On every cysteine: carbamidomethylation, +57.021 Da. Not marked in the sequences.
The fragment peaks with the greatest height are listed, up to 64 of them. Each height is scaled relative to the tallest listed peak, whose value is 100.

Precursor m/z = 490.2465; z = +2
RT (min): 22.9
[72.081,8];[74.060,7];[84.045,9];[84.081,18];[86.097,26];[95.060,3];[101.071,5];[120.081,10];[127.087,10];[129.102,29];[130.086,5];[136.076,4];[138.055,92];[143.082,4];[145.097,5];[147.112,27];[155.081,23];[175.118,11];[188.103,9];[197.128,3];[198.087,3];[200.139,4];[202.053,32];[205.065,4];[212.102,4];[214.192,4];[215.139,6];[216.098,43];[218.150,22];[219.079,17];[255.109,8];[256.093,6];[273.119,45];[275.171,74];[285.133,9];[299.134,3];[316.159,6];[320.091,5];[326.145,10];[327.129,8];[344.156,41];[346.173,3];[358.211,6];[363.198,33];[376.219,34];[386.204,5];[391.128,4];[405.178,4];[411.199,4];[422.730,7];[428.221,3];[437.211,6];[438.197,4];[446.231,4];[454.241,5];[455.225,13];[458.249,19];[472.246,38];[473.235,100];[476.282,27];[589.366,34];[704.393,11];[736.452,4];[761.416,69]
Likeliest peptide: AM(ox)GDLLSTR [99%]
Modifications: oxidation on M2 | Elemental formula: C39H70N12O15S | Calculated monoisotopic mass: 978.4804 Da | Precursor error: -2.0 ppm | Matched intensity: 27% | Bonds covered: 6 of 8 | Source protein: Aminotransferase (SMACR_01849, A0A8S9A0N3) | Residues: 353-361 | Taxon: Sordaria macrospora | Precursor neutral mass: 978.478 Da | Order not fixed by the main ion series: A1-M2, S7-T8
Ions assigned:
74.060 → imm T
86.097 → imm L/I
155.081 → b2-CH4SO
175.118 → y1
212.102 → b3-CH4SO
219.079 → b2
320.091 → internal M(ox)GD
327.129 → b4-CH4SO
346.173 → y3-NH3
363.198 → y3
391.128 → b4
458.249 → precursor-CH4SO^2
476.282 → y4
589.366 → y5
704.393 → y6
761.416 → y7

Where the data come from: Material from Sordaria macrospora was analysed. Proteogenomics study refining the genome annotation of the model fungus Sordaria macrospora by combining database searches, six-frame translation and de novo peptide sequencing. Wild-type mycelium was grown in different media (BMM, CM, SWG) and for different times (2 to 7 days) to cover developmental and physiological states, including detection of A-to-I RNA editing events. The sample: strain: R19027 (wild type); genotype: wild type; genome: PRJNA391581; material: mycelium; time: 7 days; medium: BMM liquid medium; method: trypsin digestion, pH 8. Proteolysis was carried out with trypsin.